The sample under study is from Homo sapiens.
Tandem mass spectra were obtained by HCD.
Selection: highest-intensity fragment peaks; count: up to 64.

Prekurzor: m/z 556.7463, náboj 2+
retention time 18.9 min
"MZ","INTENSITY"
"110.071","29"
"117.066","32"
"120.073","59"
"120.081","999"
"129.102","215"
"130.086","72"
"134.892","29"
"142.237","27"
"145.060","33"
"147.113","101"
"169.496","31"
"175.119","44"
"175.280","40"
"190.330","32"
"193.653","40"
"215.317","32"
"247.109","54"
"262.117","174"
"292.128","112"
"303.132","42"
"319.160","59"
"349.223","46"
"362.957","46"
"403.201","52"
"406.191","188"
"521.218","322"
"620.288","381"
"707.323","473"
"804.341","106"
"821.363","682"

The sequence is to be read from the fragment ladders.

A precursor at m/z 556.7463 with charge 2+ means a neutral mass of 1111.478 Da.

y series, C-terminal end first, starting from the mass of water plus a proton (19.018):
y1 147.113: +128.095 = K
y3 319.160: +172.047 = a gap that fits D + G (order open)
y4 406.191: +87.031 = S
y5 521.218: +115.027 = D
y6 620.288: +99.070 = V
y7 707.323: +87.035 = S
y8 821.363: +114.040 = N
From the last y ion to the intact peptide (MH+): 291.12 = a gap that fits Q + Y (order open)

b ladder from the N-terminus, baseline proton = 1.007:
b2 145.060: +144.053 = a gap that fits G + S (order open)
b3 292.128: +147.068 = F

Together the steps give <gap 144.053>FNSVDS<gap 172.047>K, with each open stretch written as its mass.

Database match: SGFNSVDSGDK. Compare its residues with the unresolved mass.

Gap 144.053 -> SG (144.053)
Gap 172.047 -> GD (172.048)
Whole peptide: calculated 1111.478 Da, measured 1111.478.

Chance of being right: 0.99
Explained peaks: 117.066 = a2, 120.081 = immonium F, 129.102 = y1-H2O, 130.086 = y1-NH3, 145.060 = b2, 147.113 = y1, 262.117 = internal FN, 292.128 = b3, 319.160 = y3, 406.191 = y4, 521.218 = y5, 620.288 = y6, 707.323 = y7, 804.341 = y8-NH3, 821.363 = y8